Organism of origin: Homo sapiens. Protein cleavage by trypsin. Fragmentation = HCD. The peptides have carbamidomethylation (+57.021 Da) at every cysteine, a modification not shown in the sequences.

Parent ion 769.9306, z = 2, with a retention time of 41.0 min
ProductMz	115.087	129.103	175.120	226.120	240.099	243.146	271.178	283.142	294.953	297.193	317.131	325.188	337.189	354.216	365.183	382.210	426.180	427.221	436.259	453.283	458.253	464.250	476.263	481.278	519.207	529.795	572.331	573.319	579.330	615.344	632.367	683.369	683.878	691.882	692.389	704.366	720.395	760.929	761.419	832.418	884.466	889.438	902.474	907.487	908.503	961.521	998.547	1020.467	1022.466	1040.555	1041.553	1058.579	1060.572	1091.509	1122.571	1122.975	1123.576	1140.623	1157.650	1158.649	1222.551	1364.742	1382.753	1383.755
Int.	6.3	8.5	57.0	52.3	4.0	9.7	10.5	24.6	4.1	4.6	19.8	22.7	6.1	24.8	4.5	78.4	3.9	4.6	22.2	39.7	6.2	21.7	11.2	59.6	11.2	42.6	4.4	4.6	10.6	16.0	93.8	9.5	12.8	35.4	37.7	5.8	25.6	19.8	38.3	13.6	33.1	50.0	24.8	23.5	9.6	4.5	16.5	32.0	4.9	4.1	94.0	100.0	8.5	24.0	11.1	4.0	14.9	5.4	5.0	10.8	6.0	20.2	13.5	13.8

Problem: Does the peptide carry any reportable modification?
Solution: No.

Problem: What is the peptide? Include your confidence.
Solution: VGPQVPLSEPGFRR [confident]

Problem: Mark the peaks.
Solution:
* 175.120 = y1
* 632.367 = y5
* 761.419 = y6
* 961.521 = y8
* 1058.579 = y9
* 529.795 = y9++
* 1157.650 = y10
* 579.330 = y10++
* 1382.753 = y12
* 691.882 = y12++
* 720.395 = y13++
* 382.210 = b4
* 481.278 = b5
* 907.487 = b9
* 1364.742 = b13
* 615.344 = y5-NH3
* 1040.555 = y9-H2O
* 1041.553 = y9-NH3
* 1140.623 = y10-NH3
* 683.369 = y12-NH3++
* 365.183 = b4-NH3
* 464.250 = b5-NH3
* 129.103 = a2
* 354.216 = a4
* 453.283 = a5
* 760.929 = p-H2O++
* 226.120 = PQ internal
* 283.142 = GPQ internal
* 325.188 = PQV internal
* 427.221 = PLSE internal
* 458.253 = PGFR internal
* 692.389 = y12++ isotope
* 1383.755 = y12 isotope

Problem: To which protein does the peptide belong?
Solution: Epidermal growth factor receptor kinase substrate 8-like protein 2 (EPS8L2, Q9H6S3), residues 224 to 237.

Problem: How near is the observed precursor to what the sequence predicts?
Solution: +6.6 ppm, based on a calculated m/z of 769.9255.

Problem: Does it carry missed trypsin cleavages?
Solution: The peptide has 1, after R13.